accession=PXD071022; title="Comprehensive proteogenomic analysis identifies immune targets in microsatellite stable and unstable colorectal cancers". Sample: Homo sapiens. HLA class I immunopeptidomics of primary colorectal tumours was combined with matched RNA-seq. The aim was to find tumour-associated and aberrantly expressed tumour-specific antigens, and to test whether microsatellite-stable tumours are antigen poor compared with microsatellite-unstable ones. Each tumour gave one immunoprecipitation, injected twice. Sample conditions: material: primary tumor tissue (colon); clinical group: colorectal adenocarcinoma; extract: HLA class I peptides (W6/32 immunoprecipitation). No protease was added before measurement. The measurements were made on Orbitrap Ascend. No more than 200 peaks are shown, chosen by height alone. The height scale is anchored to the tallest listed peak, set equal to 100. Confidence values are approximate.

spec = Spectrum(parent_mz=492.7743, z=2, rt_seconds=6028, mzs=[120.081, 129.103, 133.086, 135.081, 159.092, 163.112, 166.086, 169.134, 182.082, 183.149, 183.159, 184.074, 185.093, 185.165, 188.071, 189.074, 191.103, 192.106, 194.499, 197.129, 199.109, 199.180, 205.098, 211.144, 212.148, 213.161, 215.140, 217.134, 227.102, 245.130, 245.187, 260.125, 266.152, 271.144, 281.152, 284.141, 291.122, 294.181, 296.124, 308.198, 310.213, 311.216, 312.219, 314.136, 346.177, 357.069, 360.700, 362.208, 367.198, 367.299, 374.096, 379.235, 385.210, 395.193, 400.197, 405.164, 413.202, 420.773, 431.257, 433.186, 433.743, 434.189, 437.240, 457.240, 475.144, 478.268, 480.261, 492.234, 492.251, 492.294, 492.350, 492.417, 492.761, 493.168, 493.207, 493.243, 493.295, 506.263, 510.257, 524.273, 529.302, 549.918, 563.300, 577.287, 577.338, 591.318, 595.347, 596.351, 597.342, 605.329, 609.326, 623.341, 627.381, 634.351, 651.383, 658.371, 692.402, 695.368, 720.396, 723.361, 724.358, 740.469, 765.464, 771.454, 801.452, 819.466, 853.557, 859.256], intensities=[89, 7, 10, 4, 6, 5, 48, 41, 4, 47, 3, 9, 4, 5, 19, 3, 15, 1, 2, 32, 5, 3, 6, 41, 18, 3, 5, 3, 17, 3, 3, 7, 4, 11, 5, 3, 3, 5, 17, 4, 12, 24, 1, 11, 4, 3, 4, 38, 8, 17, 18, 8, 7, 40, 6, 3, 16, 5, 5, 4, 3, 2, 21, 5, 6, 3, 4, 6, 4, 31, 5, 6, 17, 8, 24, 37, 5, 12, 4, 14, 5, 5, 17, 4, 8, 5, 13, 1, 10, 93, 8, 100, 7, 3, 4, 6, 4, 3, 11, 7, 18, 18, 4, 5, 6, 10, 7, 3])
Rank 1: PLPESVPVF, very strong
Modifications: none | Molecular formula: C48H73N9O13 | Monoisotopic mass: 983.5328 Da | Mass error: +1.3 ppm | Explained intensity: 52% | Bonds covered: 7 of 8 | Taxon: Homo sapiens | Order taken from the database: P1-L2
Fragment matches: 166.086 -> y(1), 362.208 -> y(3), 211.144 -> b(2), 308.198 -> b(3), 437.240 -> b(4), 524.273 -> b(5), 623.341 -> b(6), 720.396 -> b(7), 819.466 -> b(8), 506.263 -> b(5)-18, 605.329 -> b(6)-18, 801.452 -> b(8)-18, 183.149 -> a(2), 595.347 -> a(6), 692.402 -> a(7), 169.134 -> internal VP-28, 197.129 -> internal VP, 199.109 -> internal PE-28, 227.102 -> internal PE, 296.124 -> internal PES-18, 314.136 -> internal PES, 413.202 -> internal PESV, 510.257 -> internal PESVP, 609.326 -> internal PESVPV, 120.081 -> immonium F, 596.351 -> a(6) 13C